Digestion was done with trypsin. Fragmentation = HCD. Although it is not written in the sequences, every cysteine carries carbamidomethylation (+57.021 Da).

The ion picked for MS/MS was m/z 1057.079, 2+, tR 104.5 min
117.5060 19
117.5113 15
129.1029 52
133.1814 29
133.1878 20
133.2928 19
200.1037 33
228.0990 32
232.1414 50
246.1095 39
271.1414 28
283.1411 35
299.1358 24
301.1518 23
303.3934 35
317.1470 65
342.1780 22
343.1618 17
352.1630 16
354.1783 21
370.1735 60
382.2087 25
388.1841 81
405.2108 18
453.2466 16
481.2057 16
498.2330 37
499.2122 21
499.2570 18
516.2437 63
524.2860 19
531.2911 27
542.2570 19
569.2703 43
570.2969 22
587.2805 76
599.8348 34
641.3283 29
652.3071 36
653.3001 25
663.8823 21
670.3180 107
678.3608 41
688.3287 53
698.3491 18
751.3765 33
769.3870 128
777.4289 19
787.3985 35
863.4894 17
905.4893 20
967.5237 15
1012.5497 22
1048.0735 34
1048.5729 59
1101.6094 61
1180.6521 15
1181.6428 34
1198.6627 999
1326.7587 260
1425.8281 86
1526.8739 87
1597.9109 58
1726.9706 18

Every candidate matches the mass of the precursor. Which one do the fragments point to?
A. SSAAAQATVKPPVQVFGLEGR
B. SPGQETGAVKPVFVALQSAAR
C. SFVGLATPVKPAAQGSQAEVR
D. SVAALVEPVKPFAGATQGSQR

(A)

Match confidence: secure, 99%
Peak labels:
  1198.6627 y11
  1326.7587 y12
  769.3870 b9-H2O
  670.3180 b8-H2O
  1526.8739 y14
  1425.8281 y13
  388.1841 b5
  587.2805 b7
  317.1470 b4
  516.2437 b6
  1101.6094 y10
  370.1735 b5-H2O
  1048.5729 precursor-NH3++
  1597.9109 y15
  688.3287 b8
  232.1414 y2
  569.2703 b7-H2O
  678.3608 y6
  246.1095 b3
  498.2330 b6-H2O
  787.3985 b9
  283.1411 int(QAT-H2O)
  599.8348 y11++
  1181.6428 y11-NH3
  1048.0735 precursor-H2O++
  200.1037 int(AQ)
  228.0990 b3-H2O
  271.1414 int(AAQ)
  531.2911 y5
  299.1358 b4-H2O
  301.1518 int(QAT)
  1012.5497 b11
  342.1780 int(AAAQ)
  663.8823 y12++
  499.2122 b6-NH3
  905.4893 y8
  777.4289 y7
  863.4894 y16++
  1180.6521 y11-H2O